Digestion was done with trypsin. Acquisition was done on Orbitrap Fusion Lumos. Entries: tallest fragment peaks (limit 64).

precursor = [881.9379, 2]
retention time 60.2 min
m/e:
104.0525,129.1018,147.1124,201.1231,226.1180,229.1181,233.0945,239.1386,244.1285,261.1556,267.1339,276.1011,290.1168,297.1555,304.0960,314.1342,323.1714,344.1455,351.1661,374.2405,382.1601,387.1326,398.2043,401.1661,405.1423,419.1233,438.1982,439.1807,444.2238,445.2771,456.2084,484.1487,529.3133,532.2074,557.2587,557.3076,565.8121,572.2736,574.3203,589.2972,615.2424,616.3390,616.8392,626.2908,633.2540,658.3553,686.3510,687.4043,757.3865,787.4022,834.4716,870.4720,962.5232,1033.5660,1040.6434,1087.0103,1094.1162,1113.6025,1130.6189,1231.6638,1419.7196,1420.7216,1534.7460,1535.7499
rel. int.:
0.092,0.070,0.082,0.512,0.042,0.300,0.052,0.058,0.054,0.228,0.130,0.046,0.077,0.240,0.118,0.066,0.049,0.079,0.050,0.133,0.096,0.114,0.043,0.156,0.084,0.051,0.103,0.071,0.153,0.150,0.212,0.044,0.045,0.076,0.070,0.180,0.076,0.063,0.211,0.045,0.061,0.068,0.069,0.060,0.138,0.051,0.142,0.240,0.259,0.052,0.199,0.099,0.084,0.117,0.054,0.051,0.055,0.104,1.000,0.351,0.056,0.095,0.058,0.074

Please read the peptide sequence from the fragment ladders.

With m/z 881.9379 and charge 2+, the precursor has a neutral mass of 1761.861 Da.

From a start of water plus a proton (19.018), the y ions read from the C-terminal end:
y1 147.1124: +128.0946 = K
y2 261.1556: +114.0432 = N
y3 374.2405: +113.0849 = L/I
y4 445.2771: +71.0366 = A
y5 574.3203: +129.0432 = E
y6 687.4043: +113.0840 = L/I
y7 834.4716: +147.0673 = F
y8 962.5232: +128.0516 = Q
y9 1033.5660: +71.0428 = A
y10 1130.6189: +97.0529 = P
y11 1231.6638: +101.0449 = T
y13 1419.7196: +188.0558 = possibly G + M (order not shown)
y14 1534.7460: +115.0264 = a gap consistent with D
What remains between the final y ion and the whole peptide (MH+)? 228.12 = possibly D + L/I, or E + V (order not shown)

b series, N-terminal end first, starting from the mass of a proton (1.007):
b2 229.1181: +228.1108 = possibly D + L/I, or E + V, or M + P (order not shown)
b3 344.1455: +115.0274 = a gap consistent with D
b4 401.1661: +57.0206 = G
b5 532.2074: +131.0413 = M
b6 633.2540: +101.0466 = T

Result: (228.1108 Da)(115.0274 Da)GMTPAQFLEALNK, incomplete where a mass is shown. L is written for L/I.

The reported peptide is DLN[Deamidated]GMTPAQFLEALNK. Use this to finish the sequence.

The gap of 228.1108 is DL, calculated 228.111.
The gap of 115.0274 is N[Deamidated], calculated 115.027.
Total: 1761.861 Da calculated, 1761.861 Da from the precursor.

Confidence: 99%
Explained peaks: 147.11: y1, 261.16: y2, 374.24: y3, 445.28: y4, 574.32: y5, 687.40: y6, 834.47: y7, 962.52: y8, 1033.57: y9, 1130.62: y10, 565.81: y10++, 1231.66: y11, 616.34: y11++, 1419.72: y13, 1534.75: y14, 229.12: b2, 344.15: b3, 401.17: b4, 532.21: b5, 633.25: b6, 129.10: y1-H2O, 244.13: y2-NH3, 1113.60: y10-NH3, 615.24: b6-H2O, 201.12: a2, 233.09: internal MT, 290.12: internal GMT, 297.16: internal PAQ, 304.10: internal N[Deamidated]GM, 398.20: internal TPAQ, 405.14: internal N[Deamidated]GMT, 444.22: internal PAQF, 557.31: internal PAQFL, 686.35: internal PAQFLE, 104.05: imm. M, 616.84: y11++ isotope, 1420.72: y13 isotope, 1535.75: y14 isotope